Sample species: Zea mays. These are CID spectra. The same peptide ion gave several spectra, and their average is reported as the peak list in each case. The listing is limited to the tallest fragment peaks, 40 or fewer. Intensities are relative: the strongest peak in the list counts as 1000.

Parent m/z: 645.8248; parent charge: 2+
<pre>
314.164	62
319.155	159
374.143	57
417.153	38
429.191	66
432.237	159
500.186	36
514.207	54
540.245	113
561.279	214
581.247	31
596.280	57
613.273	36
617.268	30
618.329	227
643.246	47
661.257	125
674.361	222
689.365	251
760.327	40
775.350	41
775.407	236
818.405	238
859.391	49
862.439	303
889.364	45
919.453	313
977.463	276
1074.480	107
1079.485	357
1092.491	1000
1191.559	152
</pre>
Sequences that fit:
1. VVDDSTLEIN[+0.9840]GK, 99%
Calculated monoisotopic mass: 1289.6351 Da
Cleavages seen: 9 of 11
Annotation:
314.164	b3
319.155	y3
417.153	VDDS internal
429.191	b4
432.237	y4
561.279	y5
596.280	y11^2
617.268	b6
674.361	y6
775.407	y7
859.391	b8
862.439	y8
977.463	y9
1074.480	y10-18
1092.491	y10
1191.559	y11